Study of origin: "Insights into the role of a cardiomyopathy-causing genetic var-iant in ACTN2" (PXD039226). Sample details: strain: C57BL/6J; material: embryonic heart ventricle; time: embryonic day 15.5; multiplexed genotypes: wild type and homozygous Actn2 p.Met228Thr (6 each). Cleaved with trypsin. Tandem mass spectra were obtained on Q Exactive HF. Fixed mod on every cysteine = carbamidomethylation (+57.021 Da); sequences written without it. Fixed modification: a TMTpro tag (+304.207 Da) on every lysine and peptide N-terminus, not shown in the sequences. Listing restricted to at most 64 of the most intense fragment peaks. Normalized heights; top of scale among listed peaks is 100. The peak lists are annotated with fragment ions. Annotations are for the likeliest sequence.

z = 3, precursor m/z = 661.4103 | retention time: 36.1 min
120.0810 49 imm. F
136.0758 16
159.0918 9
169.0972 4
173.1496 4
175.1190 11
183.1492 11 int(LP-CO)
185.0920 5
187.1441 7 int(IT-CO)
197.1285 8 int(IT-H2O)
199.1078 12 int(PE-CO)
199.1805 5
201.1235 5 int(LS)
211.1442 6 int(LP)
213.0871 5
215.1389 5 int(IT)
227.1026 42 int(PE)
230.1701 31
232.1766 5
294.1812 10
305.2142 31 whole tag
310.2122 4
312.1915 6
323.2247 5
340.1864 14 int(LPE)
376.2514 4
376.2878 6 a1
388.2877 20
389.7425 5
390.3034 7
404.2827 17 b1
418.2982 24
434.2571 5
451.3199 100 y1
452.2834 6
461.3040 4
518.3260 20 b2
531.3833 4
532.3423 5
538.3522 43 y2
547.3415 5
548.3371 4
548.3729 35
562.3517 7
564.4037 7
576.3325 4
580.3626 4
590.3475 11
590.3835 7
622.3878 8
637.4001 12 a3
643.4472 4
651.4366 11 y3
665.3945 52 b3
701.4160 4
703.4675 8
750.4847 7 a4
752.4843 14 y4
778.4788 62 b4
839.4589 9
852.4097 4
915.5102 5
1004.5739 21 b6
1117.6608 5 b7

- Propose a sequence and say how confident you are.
  VNFLPEIITLSK
Estimated confidence: 99%
Other contenders: n/a

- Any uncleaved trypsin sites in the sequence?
  None.